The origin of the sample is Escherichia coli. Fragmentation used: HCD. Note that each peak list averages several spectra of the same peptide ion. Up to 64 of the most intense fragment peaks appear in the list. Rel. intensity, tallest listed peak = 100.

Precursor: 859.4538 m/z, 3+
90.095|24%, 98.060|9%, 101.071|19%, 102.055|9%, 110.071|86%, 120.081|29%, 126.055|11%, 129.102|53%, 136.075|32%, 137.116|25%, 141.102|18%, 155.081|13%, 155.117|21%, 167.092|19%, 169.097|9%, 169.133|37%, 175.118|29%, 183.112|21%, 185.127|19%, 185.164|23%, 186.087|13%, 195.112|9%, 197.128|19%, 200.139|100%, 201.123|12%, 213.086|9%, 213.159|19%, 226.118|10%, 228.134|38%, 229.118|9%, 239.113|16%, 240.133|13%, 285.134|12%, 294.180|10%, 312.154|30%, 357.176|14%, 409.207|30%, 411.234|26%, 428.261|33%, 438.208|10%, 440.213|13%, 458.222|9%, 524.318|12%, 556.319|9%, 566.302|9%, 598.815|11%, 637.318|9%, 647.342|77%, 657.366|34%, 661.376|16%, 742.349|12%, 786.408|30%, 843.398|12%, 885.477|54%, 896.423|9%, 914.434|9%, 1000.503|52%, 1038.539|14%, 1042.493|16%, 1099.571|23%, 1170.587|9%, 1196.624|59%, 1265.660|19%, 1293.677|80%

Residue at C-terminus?
The residue is arginine (R).

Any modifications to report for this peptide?
None to report.

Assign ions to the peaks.
200.139 (a2+), 110.071 (imm. H), 1293.677 (y12+), 647.342 (y12++), 1196.624 (y11+), 885.477 (y8+), 1000.503 (y9+), 228.134 (b2+), 169.133 (internal PV-CO), 657.366 (y6+), 428.261 (y4+), 409.207 (internal PPVD), 786.408 (y7+), 312.154 (internal PVD), 120.081 (imm. F), 175.118 (y1+), 411.234 (y4-NH3+), 1099.571 (y10+), 101.071 (imm. Q), 197.128 (internal PV), 1265.660 (b11-H2O+), 1042.493 (b9+), 239.113 (internal HT), 357.176 (b3+), 440.213 (b4-H2O+), 155.081 (internal PG), 742.349 (b6+), 201.123 (internal VE-CO), 843.398 (b7+), 285.134 (internal FH), 598.815 (y11++), 438.208 (internal HTAQ), 226.118 (internal QP), 294.180 (internal PPV), 195.112 (internal PP), 556.319 (y5+), 914.434 (b8+), 102.055 (imm. E), 458.222 (b4+), 896.423 (b8-H2O+), 229.118 (internal VE), 637.318 (internal PPVDVE), 1170.587 (b10+)

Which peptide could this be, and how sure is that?
1. NIETFHTAQKLPPVDVETQPGVR, probability 99%

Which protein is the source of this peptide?
Histidinol dehydrogenase (hisD, P06988), residues 94 to 116.